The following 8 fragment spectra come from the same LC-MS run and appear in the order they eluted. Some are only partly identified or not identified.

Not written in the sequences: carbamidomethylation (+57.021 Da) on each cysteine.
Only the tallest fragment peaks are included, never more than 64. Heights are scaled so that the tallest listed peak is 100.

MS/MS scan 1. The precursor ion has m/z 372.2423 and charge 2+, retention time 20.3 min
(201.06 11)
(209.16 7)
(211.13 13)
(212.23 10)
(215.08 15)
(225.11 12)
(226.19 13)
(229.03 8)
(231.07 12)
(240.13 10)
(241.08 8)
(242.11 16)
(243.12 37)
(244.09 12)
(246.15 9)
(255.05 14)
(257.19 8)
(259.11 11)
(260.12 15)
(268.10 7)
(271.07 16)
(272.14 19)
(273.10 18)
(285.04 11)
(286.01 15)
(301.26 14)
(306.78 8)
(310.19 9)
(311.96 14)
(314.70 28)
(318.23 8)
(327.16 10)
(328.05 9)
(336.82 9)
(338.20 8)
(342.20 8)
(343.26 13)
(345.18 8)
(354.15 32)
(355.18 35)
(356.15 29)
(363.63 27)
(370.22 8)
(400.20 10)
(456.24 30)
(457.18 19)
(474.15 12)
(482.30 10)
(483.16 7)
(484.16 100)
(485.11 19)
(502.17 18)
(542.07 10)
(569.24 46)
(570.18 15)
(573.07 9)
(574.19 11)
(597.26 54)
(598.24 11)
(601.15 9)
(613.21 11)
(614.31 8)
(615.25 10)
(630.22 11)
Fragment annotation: no assignments
Proposed sequence: no peptide assigned

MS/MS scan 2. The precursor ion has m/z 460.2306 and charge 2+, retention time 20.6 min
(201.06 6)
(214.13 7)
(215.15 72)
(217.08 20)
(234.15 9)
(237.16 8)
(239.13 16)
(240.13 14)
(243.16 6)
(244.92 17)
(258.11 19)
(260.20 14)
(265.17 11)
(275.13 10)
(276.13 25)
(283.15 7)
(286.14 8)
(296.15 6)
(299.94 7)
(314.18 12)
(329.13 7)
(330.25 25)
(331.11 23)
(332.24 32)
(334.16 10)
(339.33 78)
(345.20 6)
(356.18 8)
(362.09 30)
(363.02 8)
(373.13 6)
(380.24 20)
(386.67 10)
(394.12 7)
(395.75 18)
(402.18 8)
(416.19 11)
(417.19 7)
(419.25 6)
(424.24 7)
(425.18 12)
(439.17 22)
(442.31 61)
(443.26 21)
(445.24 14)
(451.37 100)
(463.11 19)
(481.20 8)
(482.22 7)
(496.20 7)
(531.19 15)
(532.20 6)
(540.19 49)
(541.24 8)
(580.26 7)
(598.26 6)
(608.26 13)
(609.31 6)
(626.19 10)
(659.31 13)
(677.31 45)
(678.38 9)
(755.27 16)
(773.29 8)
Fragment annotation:
* 215.15 = a2
* 243.16 = b2
* 258.11 = y2-H2O
* 276.13 = y2
* 339.33 = y5++
* 362.09 = b3-H2O
* 363.02 = b3-H2O iso1
* 380.24 = b3
* 395.75 = y6++
* 439.17 = y3
* 451.37 = precursor-H2O++
* 463.11 = b4-H2O
* 481.20 = b4
* 540.19 = y4
* 541.24 = y4 iso1
* 626.19 = b5-H2O
* 659.31 = y5-H2O
* 677.31 = y5
* 678.38 = y5 iso1
* 755.27 = b6-H2O
* 773.29 = b6
Proposed sequence: EIHTYEK - 0.98
Mods: none
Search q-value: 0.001

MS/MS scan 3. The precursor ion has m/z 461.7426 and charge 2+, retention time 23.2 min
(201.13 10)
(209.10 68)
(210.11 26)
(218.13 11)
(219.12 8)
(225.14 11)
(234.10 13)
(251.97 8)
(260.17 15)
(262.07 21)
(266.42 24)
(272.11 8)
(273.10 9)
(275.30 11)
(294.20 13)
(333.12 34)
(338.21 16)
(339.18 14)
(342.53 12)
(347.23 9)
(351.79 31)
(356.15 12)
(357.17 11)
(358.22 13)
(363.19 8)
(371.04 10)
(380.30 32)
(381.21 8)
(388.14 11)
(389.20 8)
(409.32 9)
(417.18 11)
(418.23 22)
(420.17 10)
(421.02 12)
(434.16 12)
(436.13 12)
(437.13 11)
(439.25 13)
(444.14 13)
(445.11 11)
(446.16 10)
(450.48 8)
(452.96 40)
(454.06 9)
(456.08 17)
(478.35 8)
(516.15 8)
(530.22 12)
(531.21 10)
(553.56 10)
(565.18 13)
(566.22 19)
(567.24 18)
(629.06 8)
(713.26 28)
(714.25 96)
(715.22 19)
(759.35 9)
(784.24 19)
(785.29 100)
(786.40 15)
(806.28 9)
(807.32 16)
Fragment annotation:
* 294.20 = y2
* 351.79 = y6++
* 358.22 = b3
* 380.30 = y7++
* 452.96 = precursor-H2O++
* 478.35 = y4
* 516.15 = b5
* 565.18 = y5
* 629.06 = b6
* 759.35 = y7
Proposed sequence: YGHSALFK - 0.90
Mods: none
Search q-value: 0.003

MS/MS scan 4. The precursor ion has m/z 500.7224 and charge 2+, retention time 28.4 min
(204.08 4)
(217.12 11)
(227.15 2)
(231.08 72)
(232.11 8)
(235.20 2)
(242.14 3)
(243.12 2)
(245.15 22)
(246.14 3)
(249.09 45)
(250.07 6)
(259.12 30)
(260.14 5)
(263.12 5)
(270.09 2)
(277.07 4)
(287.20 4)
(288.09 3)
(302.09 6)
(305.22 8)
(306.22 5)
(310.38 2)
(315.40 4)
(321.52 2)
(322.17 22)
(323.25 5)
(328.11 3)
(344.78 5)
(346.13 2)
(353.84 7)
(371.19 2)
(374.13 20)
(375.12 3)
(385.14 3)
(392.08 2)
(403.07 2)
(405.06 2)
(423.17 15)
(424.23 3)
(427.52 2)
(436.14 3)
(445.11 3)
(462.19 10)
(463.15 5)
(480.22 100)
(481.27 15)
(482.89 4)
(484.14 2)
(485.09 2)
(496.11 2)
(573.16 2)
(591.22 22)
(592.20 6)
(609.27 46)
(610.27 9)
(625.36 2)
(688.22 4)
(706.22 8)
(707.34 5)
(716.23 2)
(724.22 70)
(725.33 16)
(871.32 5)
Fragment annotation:
* 249.09 = a2
* 259.12 = b2-H2O
* 277.07 = b2
* 322.17 = y2
* 374.13 = b3-H2O
* 392.08 = b3
* 423.17 = y3
* 424.23 = y3 iso1
* 436.14 = y7++
* 462.19 = y4-H2O
* 480.22 = y4
* 481.27 = y4 iso1
* 591.22 = y5-H2O
* 609.27 = y5
* 610.27 = y5 iso1
* 706.22 = y6-H2O
* 724.22 = y6
* 725.33 = y6 iso1
* 871.32 = y7
Proposed sequence: EFDEGTFR - 0.95
Mods: none
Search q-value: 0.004

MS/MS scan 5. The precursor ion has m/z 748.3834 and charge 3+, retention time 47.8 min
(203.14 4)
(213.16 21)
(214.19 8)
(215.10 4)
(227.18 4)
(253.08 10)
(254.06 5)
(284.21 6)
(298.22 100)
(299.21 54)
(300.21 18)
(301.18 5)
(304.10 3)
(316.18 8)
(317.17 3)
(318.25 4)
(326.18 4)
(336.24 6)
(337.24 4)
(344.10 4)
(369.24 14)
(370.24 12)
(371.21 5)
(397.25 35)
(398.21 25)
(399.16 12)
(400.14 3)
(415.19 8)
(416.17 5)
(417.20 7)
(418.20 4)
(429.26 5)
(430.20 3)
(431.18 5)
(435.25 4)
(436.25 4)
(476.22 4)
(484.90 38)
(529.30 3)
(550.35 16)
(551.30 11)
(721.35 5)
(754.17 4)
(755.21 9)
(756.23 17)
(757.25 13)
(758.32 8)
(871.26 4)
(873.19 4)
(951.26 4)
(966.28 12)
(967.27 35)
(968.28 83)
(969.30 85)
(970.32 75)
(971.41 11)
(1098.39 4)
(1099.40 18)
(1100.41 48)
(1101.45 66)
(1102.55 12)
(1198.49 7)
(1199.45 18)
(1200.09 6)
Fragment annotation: no assignments
Proposed sequence: none found

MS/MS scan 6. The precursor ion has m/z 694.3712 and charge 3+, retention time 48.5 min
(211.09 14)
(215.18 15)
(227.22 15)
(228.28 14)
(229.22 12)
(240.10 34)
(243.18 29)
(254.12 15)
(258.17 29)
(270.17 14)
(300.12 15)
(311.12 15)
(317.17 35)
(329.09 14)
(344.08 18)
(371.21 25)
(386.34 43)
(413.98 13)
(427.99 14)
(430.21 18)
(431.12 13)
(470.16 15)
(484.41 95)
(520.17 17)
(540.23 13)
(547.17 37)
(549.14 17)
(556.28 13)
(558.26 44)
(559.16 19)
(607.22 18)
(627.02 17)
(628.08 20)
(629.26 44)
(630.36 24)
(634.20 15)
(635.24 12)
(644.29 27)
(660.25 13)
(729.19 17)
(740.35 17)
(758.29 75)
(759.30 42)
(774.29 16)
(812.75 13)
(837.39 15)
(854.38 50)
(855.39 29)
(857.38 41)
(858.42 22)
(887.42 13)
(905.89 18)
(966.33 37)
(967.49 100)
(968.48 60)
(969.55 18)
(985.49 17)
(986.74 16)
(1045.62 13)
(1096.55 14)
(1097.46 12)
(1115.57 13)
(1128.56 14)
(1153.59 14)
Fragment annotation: no assignments
Proposed sequence: unknown

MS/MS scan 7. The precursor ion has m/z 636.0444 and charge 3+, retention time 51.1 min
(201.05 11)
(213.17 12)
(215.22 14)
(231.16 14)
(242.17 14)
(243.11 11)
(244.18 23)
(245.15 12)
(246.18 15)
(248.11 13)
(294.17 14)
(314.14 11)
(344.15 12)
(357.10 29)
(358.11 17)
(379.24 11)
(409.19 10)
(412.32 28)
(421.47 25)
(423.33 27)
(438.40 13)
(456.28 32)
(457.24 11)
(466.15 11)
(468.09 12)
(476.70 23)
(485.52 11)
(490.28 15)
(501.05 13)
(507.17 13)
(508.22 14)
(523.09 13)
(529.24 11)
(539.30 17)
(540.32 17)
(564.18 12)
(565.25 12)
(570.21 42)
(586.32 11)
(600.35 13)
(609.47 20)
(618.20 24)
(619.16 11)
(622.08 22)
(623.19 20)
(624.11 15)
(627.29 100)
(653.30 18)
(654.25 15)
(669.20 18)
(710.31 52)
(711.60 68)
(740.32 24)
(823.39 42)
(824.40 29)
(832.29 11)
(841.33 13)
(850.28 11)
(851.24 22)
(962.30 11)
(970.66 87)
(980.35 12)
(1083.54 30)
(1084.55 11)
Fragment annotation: no assignments
Proposed sequence: unidentified

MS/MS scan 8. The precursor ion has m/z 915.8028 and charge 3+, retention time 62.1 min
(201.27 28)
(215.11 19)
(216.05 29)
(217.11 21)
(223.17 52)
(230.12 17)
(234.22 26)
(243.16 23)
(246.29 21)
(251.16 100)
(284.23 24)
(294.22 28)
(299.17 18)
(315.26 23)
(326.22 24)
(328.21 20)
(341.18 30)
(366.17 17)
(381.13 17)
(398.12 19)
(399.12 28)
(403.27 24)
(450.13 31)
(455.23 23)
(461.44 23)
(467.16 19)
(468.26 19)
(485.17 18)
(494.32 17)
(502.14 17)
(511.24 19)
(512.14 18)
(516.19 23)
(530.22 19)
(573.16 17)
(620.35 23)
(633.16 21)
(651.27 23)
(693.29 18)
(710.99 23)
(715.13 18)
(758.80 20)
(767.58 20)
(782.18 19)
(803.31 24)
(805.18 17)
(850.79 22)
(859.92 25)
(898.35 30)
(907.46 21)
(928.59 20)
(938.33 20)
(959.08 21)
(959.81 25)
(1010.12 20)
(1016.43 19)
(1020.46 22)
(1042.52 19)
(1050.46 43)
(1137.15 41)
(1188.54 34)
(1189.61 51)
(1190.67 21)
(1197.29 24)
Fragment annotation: no assignments
Proposed sequence: not identified

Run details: The sample was prepared from Bacillus subtilis subsp. subtilis NCIB 3610 = ATCC 6051 = DSM 10. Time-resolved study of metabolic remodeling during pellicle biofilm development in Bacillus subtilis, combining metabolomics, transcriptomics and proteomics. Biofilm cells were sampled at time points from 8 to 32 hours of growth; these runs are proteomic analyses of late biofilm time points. Recorded for this sample: strain: NCIB 3610; material: pellicle biofilm cells; time: 32 h. Protease: trypsin. Fragmentation was done with HCD. Low-resolution MS/MS; allow 0.5 m/z on fragment masses.